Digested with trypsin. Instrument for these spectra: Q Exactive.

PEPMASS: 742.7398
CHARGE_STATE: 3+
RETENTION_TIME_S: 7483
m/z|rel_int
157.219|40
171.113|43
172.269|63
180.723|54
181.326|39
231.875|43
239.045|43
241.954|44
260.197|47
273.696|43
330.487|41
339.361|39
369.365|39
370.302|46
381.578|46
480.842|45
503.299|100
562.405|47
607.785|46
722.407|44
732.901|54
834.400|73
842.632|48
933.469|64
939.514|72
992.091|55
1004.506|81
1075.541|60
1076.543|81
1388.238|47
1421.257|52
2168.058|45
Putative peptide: PITDLTVAQVLAAVESDGWLK
Estimated confidence: probable
Modifications: none | Molecular formula: C101H164N24O32 | Explained intensity: 32% | Cleavages seen: 7 of 20 | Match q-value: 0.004 | Residues whose order the peaks leave open: P1-Q9, V10-L11, E15-D17, G18-W19, L20-K21
Interpreted peaks: y2 (260.197) | y4 (503.299) | b7-H2O (722.407) | y7 (834.400) | y8 (933.469) | b9 (939.514) | y9 (1004.506) | y10 (1075.541)